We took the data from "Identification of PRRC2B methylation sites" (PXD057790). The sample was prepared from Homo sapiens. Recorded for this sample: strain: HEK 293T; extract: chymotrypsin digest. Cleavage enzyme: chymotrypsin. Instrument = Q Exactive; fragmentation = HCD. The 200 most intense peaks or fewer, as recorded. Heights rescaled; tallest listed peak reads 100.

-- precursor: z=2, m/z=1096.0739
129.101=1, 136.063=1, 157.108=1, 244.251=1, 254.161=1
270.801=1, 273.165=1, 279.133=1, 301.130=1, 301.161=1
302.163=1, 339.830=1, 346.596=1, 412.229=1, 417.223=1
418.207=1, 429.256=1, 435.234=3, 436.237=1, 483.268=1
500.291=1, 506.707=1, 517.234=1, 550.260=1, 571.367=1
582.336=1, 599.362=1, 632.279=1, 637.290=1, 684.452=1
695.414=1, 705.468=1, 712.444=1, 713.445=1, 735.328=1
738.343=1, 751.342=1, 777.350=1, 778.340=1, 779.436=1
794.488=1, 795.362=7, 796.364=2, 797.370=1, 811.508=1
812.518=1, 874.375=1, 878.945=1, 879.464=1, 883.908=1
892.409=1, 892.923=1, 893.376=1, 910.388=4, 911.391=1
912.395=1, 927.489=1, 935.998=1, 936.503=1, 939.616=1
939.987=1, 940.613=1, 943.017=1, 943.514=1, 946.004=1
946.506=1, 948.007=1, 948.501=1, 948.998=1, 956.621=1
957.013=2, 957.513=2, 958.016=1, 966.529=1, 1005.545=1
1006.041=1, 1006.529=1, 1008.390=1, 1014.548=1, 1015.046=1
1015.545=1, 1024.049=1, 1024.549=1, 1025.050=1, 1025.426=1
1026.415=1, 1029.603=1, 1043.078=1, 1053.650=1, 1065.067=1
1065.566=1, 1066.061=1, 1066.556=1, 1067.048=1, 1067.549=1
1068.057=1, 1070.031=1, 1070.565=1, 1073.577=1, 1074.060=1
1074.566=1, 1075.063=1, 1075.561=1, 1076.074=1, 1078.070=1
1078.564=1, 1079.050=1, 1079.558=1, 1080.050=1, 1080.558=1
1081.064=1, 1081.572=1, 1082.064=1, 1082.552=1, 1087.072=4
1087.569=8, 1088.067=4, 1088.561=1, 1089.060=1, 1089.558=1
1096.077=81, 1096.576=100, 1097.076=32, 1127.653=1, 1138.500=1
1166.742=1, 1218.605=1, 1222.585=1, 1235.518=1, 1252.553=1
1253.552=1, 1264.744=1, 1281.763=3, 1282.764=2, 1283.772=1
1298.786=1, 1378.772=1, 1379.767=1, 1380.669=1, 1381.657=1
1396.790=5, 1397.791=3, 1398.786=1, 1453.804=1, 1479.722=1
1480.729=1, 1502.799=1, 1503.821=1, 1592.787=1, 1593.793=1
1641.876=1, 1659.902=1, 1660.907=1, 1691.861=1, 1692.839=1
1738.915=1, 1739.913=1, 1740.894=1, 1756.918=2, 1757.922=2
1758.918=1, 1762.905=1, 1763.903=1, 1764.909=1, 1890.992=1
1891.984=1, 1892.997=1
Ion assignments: 279.133 y2 +PY, 435.234 y3 +R, 550.260 y4 +D, 637.290 y5 +S, 738.343 y6 +T, 795.362 y7 +G, 910.388 y8 +D, 1025.426 y9 +D, 1138.500 y10 +I, 1252.553 y11 +N, 1592.787 y14 +IVK, 1691.861 y15 +V, 1762.905 y16 +A, 1890.992 y17 +K, 946.004 y17++, 1024.049 y18++ +R, 301.161 b3 +SGR, 429.256 b4 +K, 500.291 b5 +A, 599.362 b6 +V, 712.444 b7 +I, 811.508 b8 +V, 939.616 b9 +K, 1053.650 b10 +N, 1166.742 b11 +I, 1281.763 b12 +D, 1396.790 b13 +D, 1453.804 b14 +G, 1641.876 b16 +TS, 1756.918 b17 +D, 957.013 b18++ +R, 1005.545 b19++ +P, 417.223 y3-H2O, 418.207 y3-NH3, 777.350 y7-H2O, 778.340 y7-NH3, 1008.390 y9-NH3, 1235.518 y11-NH3, 412.229 b4-NH3, 483.268 b5-NH3, 582.336 b6-NH3, 695.414 b7-NH3, 794.488 b8-NH3, 1264.744 b12-NH3, 1378.772 b13-H2O, 1379.767 b13-NH3, 1738.915 b17-H2O, 948.007 b18-H2O++, 948.501 b18-NH3++, 273.165 a3, 571.367 a6, 684.452 a7, 1087.072 p-H2O++, 1087.569 p-NH3++, 1096.077 p++, 254.161 internal RP, 302.163 b3 iso1, 436.237 y3 iso1, 713.445 b7 iso1, 796.364 y7 iso1, 797.370 y7 iso2, 812.518 b8 iso1, 911.391 y8 iso1, 912.395 y8 iso2, 940.613 b9 iso1, 946.506 y17++ iso1, 948.998 b18-NH3++ iso1, 957.513 b18++ iso1, 958.016 b18++ iso2, 1006.041 b19++ iso1, 1024.549 y18++ iso1, 1025.050 y18++ iso2, 1088.067 p-NH3++ iso1, 1088.561 p-NH3++ iso2, 1089.060 p-NH3++ iso3, 1096.576 p++ iso1, 1097.076 p++ iso2, 1253.552 y11 iso1, 1282.764 b12 iso1, 1283.772 b12 iso2, 1397.791 b13 iso1, 1398.786 b13 iso2, 1593.793 y14 iso1, 1739.913 b17-H2O iso1, 1757.922 b17 iso1, 1758.918 b17 iso2, 1763.903 y16 iso1, 1764.909 y16 iso2, 1891.984 y17 iso1, 1892.997 y17 iso2
Best hit: SGRKAVIVKNIDDGTSDRPY
ID confidence: 0.99
Formula: C93H155N29O32; Backbone bonds with an ion: 18 of 19; Neutral mass: 2190.133 Da